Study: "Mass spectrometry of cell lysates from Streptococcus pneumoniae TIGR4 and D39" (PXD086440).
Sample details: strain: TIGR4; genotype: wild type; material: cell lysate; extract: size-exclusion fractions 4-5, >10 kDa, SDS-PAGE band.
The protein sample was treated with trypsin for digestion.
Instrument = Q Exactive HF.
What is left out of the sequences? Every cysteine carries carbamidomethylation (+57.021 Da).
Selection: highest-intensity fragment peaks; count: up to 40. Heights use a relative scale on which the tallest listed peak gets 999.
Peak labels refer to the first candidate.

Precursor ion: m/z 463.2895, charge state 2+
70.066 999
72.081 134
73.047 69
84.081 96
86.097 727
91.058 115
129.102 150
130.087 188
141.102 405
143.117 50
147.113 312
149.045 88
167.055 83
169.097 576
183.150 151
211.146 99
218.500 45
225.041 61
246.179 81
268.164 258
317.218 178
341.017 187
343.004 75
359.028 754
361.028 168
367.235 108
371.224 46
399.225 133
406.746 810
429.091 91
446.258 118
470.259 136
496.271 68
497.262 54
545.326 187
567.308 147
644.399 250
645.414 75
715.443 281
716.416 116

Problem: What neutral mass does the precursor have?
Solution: Neutral mass: 924.564 Da; formula: (m/z − 1.00728) × 2.

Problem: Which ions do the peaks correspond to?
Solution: 147.113 y1 +K; 246.179 y2 +V; 317.218 y3 +A; 446.258 y4 +E; 545.326 y5 +V; 644.399 y6 +V; 715.443 y7 +A; 406.746 y8++ +P; 211.146 b2 +IP; 129.102 y1-H2O; 130.087 y1-NH3; 183.150 a2; 141.102 int PA-CO; 169.097 int PA; 268.164 int PAV; 367.235 int PAVV; 399.225 int AVVE; 70.066 immonium P; 72.081 immonium V; 84.081 immonium K-NH3; 86.097 immonium L/I

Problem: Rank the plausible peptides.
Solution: IPAVVEAVK, probability 99%

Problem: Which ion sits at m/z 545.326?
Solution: What appears at m/z 545.326 is y5, namely the last 5 residues (VEAVK), charge 1+.